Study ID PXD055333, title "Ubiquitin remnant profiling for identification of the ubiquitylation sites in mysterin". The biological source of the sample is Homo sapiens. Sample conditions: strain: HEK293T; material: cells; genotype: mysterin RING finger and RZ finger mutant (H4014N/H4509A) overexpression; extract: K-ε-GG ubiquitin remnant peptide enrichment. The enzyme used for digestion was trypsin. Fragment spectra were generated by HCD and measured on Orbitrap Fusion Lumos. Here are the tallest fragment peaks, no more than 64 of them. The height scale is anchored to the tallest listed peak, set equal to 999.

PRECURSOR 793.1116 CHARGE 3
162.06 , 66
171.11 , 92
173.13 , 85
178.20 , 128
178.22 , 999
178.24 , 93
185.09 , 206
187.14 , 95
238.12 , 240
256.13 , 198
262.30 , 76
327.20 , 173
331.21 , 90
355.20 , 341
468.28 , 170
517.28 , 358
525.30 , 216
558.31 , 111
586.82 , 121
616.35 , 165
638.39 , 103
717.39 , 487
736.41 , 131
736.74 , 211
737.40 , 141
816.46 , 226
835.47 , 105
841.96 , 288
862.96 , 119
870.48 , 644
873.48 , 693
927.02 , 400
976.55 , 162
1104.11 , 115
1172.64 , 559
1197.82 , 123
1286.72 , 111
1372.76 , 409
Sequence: VAPSAVLGPNVSIGK(+114.04)GVTVGEGVR
P(correct): 0.99
PTMs: a diglycine remnant of ubiquitin on K15
Formula: C103H177N31O33
Share of listed intensity explained: 74%
Cleavages seen: 16 of 23
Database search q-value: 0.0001
Protein: Mannose-1-phosphate guanylyltransferase regulatory subunit alpha (GMPPA, Q96IJ6)
Residues: 295-318
Taxon: Homo sapiens
Precursor neutral mass: 2376.313 Da
Order not fixed by the main ion series: V1-A2, P3-S4, P9-N10, S12-I13, G20-E21, G22-R24
Fragment matches:
171.11	b2
185.09	PS internal
238.12	APS-18 internal
256.13	APS internal
327.20	a4
331.21	y3
355.20	b4
468.28	PSAVL internal
517.28	y5
525.30	b6
558.31	y10^2+
586.82	y11^2+
616.35	y6
638.39	b7
717.39	y7
736.41	y14^2+
816.46	y8
841.96	y16^2+
870.48	y17^2+
873.48	y9
927.02	y18^2+
976.55	y19^2+
1104.11	y22^2+
1172.64	y11
1372.76	y13